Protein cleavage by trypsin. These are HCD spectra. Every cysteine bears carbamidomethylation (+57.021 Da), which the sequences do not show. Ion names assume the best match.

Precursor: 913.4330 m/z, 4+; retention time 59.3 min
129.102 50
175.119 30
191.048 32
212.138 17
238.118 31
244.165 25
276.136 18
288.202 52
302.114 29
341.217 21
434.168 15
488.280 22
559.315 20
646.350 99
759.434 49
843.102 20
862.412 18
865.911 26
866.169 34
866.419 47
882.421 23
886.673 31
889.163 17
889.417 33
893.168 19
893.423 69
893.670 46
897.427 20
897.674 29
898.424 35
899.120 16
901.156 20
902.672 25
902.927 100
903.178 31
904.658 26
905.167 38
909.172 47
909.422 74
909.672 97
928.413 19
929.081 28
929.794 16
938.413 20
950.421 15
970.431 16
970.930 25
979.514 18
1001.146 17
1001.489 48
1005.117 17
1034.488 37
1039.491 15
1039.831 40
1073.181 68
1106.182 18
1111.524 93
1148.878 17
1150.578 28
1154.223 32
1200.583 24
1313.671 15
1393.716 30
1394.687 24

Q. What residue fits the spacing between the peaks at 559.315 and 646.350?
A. The spacing comes out at 87.035. That corresponds to serine (S), residue mass 87.032.

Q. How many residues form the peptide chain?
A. 31 residues.

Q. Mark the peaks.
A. 175.119 (y1), 191.048 (b1), 288.202 (y2), 302.114 (b2-NH3), 434.168 (b3), 488.280 (y4), 559.315 (y5), 646.350 (y6), 759.434 (y7), 843.102 (y22^3), 865.911 (y30^4), 866.169 (y30^4 isotope), 866.419 (y30^4 2nd isotope), 897.427 (parent-CH4SO^4), 897.674 (parent-CH4SO^4 isotope), 909.172 (parent-NH3^4), 909.422 (parent-NH3^4 isotope), 909.672 (parent-NH3^4 2nd isotope), 979.514 (y9), 1001.146 (y26^3), 1001.489 (y26^3 isotope), 1039.491 (y27^3), 1039.831 (y27^3 isotope), 1073.181 (y28^3), 1111.524 (y29^3), 1150.578 (y11), 1154.223 (y30^3), 1393.716 (y13)

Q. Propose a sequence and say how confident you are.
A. [Carbamyl]-M[Oxidation]KDTDSEEEIREAFRVFDKDGNGYISAAELR
Confidence: 99%